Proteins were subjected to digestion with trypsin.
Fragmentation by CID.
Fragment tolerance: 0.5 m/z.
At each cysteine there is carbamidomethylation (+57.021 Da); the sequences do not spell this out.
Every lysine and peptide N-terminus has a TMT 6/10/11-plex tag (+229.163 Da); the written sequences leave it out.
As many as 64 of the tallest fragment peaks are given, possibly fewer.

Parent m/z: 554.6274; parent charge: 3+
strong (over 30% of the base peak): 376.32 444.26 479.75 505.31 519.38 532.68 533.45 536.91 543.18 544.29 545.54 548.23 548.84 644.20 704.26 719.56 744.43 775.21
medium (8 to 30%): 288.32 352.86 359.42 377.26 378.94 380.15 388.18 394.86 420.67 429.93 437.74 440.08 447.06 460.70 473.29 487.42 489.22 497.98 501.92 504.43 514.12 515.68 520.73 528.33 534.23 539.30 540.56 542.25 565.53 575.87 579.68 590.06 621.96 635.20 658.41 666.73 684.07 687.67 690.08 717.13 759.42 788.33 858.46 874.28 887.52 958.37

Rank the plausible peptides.
DCVLAVACQQLR
Confidence: very strong

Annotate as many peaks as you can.
y6++ = 388.18, y7++ = 437.74, b6++ = 444.26, y8++ = 473.29, b7++ = 479.75, y4 = 544.29, precursor-H2O+++ = 548.84, b10++ = 687.67, y5 = 704.26, b11++ = 744.43, y6 = 775.21, b5 = 788.33, b7 = 958.37

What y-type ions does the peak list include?
y4, y5, y6, y7 and y8.